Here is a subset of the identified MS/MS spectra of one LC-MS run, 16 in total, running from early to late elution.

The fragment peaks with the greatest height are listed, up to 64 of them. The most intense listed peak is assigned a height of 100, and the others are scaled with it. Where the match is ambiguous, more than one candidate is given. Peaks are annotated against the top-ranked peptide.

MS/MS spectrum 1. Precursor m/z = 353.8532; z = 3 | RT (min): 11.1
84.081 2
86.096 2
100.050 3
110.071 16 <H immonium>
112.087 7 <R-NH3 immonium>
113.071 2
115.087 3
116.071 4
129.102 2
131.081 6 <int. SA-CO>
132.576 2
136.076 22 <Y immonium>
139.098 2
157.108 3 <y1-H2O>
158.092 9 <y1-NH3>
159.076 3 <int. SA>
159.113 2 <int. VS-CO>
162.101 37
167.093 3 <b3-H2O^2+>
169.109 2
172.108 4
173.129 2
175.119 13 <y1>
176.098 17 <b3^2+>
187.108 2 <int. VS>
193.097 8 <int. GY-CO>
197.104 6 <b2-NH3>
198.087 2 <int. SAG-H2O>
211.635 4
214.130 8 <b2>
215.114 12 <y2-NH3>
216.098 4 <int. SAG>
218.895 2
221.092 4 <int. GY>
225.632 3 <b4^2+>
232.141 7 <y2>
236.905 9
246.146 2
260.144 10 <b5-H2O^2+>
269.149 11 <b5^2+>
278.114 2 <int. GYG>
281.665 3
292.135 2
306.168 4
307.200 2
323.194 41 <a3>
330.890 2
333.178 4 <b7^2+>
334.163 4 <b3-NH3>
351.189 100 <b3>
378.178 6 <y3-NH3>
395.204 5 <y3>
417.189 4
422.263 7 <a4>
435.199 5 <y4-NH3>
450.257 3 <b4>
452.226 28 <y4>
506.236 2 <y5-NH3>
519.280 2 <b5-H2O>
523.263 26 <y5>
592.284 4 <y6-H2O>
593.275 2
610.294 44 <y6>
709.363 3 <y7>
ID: RGHVSAGYGR 0.99
Calculated mass: 1058.5370 Da | Error: +0.8 ppm | Explained intensity: 82% | Backbone bonds with an ion: 8 of 9 | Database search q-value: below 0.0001

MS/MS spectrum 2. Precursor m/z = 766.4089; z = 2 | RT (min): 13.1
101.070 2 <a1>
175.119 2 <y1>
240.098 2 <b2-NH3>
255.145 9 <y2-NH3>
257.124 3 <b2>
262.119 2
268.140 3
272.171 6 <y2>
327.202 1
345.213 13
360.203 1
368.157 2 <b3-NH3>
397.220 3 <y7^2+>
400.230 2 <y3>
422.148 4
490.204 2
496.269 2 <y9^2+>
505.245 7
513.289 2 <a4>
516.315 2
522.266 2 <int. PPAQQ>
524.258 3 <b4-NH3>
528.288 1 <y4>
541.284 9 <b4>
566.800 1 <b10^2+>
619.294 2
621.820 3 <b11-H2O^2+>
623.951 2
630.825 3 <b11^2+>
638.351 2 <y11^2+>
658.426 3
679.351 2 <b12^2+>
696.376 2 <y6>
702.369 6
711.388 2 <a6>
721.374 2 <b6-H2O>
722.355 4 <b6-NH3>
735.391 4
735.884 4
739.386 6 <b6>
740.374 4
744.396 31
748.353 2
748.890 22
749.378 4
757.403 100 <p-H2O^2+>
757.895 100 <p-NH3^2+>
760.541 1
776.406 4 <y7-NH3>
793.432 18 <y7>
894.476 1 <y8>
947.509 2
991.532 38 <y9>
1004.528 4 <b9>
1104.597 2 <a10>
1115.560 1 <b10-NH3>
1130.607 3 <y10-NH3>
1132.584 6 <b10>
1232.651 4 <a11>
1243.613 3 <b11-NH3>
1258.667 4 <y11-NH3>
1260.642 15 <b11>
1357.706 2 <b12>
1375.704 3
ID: QQQRPTPPAQQPR 0.99
Calculated mass: 1530.8015 Da | Error: +1.1 ppm | Explained intensity: 75% | Backbone bonds with an ion: 9 of 12 | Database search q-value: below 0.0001

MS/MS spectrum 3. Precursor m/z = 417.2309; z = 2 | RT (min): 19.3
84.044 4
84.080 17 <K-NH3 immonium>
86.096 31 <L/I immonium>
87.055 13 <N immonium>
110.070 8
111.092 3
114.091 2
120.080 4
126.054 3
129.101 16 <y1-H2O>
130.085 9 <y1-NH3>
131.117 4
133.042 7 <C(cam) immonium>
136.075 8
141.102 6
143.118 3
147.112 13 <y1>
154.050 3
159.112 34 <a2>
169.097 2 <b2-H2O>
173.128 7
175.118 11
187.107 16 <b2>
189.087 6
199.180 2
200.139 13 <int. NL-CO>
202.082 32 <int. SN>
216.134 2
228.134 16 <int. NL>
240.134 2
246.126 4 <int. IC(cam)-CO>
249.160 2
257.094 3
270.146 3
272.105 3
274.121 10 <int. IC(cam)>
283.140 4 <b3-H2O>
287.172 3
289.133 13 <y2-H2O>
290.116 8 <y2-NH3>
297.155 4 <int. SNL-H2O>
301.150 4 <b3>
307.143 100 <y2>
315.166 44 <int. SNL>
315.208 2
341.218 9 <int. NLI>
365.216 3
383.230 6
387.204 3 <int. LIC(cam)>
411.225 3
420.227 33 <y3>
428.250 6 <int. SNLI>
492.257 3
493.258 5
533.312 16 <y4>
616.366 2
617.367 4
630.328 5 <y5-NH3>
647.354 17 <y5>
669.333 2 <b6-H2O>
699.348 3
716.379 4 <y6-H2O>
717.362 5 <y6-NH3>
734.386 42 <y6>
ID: VSNLIC(cam)K 0.99
Calculated mass: 832.4477 Da | Error: -0.5 ppm | Explained intensity: 82% | Backbone bonds with an ion: 6 of 6 | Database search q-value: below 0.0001

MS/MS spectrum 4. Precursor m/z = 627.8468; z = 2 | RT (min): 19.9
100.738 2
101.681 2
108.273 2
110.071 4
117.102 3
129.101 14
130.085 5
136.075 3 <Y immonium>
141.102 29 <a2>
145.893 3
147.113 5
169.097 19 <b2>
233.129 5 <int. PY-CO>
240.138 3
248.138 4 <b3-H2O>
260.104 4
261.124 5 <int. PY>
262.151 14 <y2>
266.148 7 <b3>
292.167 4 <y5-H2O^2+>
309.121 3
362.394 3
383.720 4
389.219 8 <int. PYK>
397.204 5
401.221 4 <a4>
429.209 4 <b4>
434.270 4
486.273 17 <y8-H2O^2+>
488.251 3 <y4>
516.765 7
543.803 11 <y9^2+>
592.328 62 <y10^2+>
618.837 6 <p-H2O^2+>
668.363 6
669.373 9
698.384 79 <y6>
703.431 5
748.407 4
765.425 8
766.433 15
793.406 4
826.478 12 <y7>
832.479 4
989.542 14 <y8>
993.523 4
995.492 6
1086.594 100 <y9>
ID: APPYKPIPESR 0.99
Calculated mass: 1253.6768 Da | Error: +1.8 ppm | Explained intensity: 75% | Backbone bonds with an ion: 7 of 10 | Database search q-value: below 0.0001

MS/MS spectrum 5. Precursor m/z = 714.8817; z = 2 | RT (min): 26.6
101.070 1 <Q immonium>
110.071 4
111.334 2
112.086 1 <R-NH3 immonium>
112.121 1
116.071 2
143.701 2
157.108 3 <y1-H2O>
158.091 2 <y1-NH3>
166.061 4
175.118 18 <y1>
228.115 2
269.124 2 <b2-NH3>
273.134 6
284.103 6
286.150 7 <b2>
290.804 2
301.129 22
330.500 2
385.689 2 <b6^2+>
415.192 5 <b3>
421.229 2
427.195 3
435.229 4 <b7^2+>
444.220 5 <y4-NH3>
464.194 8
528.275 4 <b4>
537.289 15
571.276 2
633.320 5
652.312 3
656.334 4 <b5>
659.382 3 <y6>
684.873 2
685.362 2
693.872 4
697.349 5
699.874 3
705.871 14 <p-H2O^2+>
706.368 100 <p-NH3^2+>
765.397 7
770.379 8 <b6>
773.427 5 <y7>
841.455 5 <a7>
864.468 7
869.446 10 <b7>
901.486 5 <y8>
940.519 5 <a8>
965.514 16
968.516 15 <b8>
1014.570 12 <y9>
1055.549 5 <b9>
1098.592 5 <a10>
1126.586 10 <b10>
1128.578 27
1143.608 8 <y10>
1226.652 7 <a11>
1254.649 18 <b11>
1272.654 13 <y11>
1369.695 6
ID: REELQNVVSAQR 0.99
Calculated mass: 1427.7481 Da | Error: +0.5 ppm | Explained intensity: 65% | Backbone bonds with an ion: 11 of 11 | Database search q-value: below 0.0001
Probable second peptide in the scan: YHYTVIDAPGHR, 2+, precursor 714.86. Ions: b2 = 301.13; b3 = 464.19; y5 = 537.29; y6 = 652.31; y7 = 765.40; y8 = 864.47; y9 = 965.51; y10 = 1128.58

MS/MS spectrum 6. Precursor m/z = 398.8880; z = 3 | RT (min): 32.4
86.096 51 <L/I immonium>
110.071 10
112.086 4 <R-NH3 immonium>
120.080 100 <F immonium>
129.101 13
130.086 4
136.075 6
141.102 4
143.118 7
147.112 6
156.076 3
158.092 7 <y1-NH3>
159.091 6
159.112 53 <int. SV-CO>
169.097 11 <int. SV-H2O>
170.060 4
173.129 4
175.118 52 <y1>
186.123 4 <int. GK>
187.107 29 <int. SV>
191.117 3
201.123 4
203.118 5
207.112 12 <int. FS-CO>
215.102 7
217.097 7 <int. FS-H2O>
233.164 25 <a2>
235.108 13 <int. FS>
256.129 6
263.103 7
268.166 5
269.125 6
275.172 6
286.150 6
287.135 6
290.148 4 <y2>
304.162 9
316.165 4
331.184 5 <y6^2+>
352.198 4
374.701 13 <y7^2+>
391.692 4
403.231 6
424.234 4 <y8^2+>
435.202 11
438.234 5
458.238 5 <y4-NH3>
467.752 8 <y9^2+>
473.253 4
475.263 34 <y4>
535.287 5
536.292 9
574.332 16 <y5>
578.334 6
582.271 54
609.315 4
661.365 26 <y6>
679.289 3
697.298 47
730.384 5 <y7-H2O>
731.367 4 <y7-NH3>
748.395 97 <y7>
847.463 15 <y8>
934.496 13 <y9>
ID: IFSVSSVGKDR 0.99
Calculated mass: 1193.6404 Da | Error: +1.4 ppm | Explained intensity: 67% | Backbone bonds with an ion: 8 of 10 | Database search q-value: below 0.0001

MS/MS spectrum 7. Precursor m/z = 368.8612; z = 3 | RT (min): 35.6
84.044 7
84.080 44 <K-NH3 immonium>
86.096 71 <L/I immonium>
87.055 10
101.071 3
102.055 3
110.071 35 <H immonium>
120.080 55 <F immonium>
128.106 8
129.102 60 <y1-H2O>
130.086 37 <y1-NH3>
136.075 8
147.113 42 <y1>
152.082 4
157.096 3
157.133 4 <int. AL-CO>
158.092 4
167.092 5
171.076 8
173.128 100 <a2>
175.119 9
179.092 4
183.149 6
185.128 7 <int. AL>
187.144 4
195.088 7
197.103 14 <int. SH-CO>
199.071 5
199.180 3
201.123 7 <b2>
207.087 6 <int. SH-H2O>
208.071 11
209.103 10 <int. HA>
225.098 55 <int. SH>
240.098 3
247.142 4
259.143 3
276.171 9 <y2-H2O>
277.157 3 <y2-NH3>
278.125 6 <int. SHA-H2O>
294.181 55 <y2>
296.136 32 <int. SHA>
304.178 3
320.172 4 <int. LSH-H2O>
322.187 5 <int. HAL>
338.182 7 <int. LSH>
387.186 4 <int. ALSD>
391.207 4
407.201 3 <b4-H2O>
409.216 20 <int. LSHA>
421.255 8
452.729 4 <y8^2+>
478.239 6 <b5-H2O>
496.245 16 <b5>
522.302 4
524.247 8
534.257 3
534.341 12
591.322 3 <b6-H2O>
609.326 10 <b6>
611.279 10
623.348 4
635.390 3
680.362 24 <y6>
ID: SLSHALSDFK 0.99
Calculated mass: 1103.5611 Da | Error: +0.6 ppm | Explained intensity: 81% | Backbone bonds with an ion: 6 of 9 | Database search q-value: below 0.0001

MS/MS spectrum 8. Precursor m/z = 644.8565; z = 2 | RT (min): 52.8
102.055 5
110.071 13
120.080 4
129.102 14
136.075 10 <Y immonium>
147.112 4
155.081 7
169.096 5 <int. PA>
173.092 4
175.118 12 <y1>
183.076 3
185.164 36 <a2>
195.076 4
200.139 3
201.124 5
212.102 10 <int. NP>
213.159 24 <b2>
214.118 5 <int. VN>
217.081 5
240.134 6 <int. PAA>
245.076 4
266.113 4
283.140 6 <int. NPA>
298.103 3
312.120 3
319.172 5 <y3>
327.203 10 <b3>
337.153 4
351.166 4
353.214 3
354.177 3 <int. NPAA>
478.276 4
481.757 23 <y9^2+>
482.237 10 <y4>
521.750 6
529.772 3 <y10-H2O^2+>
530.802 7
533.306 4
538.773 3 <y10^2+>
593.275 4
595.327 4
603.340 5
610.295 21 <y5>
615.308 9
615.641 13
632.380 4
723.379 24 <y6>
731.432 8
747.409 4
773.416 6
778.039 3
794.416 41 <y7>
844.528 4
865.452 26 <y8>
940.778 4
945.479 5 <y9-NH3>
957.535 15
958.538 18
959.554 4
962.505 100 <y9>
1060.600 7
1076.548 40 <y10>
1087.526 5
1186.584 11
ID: LVNPAALQYGSR 0.99
Calculated mass: 1287.6935 Da | Error: +3.8 ppm | Explained intensity: 64% | Backbone bonds with an ion: 9 of 11 | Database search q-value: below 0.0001

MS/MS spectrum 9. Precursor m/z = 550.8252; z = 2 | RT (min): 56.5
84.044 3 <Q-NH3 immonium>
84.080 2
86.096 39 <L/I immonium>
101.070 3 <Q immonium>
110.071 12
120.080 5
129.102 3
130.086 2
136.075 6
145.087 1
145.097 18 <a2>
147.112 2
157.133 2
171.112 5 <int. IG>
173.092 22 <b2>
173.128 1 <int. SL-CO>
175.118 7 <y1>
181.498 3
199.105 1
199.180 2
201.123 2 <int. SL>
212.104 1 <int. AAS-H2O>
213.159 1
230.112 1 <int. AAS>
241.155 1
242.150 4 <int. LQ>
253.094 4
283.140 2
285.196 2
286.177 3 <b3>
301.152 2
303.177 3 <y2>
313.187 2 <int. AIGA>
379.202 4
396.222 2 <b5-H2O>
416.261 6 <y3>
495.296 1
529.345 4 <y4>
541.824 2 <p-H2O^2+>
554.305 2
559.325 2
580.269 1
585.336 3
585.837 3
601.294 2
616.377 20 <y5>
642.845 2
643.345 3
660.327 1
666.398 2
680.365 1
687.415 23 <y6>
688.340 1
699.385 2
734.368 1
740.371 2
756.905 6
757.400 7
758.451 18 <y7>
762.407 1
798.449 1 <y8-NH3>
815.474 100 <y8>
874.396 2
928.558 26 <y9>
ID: TAIGAASLLQR 0.99
Calculated mass: 1099.6350 Da | Error: +0.8 ppm | Explained intensity: 76% | Backbone bonds with an ion: 9 of 10 | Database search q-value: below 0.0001

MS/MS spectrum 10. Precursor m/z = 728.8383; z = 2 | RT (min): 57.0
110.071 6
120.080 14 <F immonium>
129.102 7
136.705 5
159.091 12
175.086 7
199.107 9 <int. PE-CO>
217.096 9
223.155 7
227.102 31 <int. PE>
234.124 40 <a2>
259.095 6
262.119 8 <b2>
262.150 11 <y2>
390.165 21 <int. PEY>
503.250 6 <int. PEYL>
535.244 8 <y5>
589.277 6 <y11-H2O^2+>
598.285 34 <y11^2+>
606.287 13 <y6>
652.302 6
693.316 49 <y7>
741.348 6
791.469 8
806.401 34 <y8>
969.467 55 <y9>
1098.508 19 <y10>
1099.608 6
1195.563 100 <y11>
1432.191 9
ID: NFPEYLSASGESR 0.99
Calculated mass: 1455.6630 Da | Error: -0.7 ppm | Explained intensity: 83% | Backbone bonds with an ion: 8 of 12 | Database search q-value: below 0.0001

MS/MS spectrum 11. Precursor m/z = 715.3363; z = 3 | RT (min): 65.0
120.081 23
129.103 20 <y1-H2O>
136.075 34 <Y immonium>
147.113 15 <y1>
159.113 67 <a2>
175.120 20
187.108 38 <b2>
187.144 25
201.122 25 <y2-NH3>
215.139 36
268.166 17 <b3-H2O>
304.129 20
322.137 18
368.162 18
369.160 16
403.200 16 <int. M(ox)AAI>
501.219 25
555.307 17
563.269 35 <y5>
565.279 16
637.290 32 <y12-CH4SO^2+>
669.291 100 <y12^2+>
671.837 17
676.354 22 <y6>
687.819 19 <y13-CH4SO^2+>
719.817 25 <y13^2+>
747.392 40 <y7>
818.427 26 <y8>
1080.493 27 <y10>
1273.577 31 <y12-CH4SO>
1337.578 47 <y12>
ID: SVVGYTVTPC(cam)DM(ox)AAIDETAK 0.90
Calculated mass: 2142.9813 Da | Error: +2.7 ppm | Explained intensity: 72% | Backbone bonds with an ion: 9 of 19 | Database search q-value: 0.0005

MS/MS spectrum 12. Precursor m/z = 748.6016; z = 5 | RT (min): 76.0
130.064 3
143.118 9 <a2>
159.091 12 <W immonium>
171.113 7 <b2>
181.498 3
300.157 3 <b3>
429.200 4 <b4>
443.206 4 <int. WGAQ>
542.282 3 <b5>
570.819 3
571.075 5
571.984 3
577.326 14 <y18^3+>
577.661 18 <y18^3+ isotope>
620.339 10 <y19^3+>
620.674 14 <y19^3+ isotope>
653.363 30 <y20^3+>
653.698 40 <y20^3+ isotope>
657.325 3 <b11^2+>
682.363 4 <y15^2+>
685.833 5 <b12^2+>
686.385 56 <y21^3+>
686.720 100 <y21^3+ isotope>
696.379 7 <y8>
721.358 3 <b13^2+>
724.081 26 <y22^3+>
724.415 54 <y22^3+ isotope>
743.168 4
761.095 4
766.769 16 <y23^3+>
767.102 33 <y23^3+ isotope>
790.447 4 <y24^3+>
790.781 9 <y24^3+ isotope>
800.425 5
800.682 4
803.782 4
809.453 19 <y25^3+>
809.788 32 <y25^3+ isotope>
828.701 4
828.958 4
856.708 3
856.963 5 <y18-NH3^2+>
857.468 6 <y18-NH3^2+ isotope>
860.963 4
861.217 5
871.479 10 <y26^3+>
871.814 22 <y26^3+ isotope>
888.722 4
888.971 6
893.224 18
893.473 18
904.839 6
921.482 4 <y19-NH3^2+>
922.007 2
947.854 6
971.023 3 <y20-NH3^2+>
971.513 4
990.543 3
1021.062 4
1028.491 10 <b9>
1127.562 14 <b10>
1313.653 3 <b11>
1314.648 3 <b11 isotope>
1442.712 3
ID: AVEELNDKEVWGAQIVVEPLRPGAASQRPPGAGAAR 0.90
Calculated mass: 3737.9602 Da | Error: +3.1 ppm | Explained intensity: 83% | Backbone bonds with an ion: 16 of 35 | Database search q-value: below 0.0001

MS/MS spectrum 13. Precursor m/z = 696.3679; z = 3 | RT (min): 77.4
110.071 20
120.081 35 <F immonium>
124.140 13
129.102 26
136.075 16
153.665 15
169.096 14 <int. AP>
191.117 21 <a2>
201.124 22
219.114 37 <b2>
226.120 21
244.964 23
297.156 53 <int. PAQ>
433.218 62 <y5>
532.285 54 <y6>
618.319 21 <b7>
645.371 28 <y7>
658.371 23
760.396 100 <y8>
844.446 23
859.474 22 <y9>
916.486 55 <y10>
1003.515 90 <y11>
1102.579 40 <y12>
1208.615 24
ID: AFATAGVAPAQVSGVDIVGGGSR 0.90
Calculated mass: 2086.0807 Da | Error: +0.6 ppm | Explained intensity: 74% | Backbone bonds with an ion: 10 of 22 | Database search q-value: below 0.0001

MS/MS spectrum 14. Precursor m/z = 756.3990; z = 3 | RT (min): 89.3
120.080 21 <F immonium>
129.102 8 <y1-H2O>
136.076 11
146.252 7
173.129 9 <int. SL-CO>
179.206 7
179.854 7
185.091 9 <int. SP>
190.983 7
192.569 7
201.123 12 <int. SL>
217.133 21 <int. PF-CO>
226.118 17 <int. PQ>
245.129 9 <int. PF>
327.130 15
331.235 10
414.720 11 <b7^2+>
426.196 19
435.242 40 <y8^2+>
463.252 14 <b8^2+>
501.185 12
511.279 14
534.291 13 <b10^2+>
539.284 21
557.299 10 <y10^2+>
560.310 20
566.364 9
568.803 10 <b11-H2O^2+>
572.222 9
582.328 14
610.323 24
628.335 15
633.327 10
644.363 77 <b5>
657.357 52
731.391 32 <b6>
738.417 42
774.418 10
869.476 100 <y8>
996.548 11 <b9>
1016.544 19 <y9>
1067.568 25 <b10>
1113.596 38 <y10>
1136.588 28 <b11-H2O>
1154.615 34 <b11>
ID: FVLHFSPPAASPFPQPSLAEK 0.90
Calculated mass: 2266.1786 Da | Error: -1.5 ppm | Explained intensity: 62% | Backbone bonds with an ion: 9 of 20 | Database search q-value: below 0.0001

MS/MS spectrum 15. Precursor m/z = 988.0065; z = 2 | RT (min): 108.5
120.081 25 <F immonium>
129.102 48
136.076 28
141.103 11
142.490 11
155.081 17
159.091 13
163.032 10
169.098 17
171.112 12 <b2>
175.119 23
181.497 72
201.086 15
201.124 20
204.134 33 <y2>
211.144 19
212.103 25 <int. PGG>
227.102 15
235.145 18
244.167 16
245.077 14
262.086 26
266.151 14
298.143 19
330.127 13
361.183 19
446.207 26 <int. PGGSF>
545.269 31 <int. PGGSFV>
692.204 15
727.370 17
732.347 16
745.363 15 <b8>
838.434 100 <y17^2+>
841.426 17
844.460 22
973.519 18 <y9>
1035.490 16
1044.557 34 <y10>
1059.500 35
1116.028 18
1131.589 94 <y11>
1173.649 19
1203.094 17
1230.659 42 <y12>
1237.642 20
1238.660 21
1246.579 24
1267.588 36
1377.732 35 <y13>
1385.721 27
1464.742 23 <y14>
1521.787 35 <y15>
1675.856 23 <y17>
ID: LGEPGGSFVSAEGLEDLLKG 0.99
Calculated mass: 1973.9946 Da | Error: +2.0 ppm | Explained intensity: 42% | Backbone bonds with an ion: 10 of 19 | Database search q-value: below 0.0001

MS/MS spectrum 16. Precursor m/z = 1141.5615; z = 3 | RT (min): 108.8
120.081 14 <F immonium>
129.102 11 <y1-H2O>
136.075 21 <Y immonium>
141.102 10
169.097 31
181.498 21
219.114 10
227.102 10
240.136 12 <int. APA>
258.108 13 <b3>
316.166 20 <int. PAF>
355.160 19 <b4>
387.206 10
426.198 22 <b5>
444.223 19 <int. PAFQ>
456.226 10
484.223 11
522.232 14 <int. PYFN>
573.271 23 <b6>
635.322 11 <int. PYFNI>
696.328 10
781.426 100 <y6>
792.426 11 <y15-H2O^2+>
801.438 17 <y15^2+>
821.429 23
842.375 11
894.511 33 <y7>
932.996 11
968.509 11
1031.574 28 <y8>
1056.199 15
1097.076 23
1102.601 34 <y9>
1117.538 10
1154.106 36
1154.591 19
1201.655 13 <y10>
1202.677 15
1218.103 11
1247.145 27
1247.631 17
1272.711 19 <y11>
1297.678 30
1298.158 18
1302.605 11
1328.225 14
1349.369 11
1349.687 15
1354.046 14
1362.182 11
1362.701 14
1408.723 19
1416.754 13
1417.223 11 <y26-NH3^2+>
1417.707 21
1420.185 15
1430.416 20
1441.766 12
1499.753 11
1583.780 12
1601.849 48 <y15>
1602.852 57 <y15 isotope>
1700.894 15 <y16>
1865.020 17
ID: ADAPAFQETWNGSLAYVGSGQAVAHLPYFNIK 0.90
Calculated mass: 3421.6731 Da | Error: -3.1 ppm | Explained intensity: 48% | Backbone bonds with an ion: 12 of 31 | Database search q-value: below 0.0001

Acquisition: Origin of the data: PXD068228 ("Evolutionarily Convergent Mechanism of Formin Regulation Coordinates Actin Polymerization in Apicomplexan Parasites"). The sample was obtained from Toxoplasma gondii ME49. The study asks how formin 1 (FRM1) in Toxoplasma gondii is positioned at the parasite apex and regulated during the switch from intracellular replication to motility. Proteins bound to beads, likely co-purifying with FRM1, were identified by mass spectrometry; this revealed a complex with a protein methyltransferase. Sample conditions: strain: ME49; extract: in-gel tryptic digest. Protease for the digest: trypsin. Source instrument: Orbitrap Eclipse.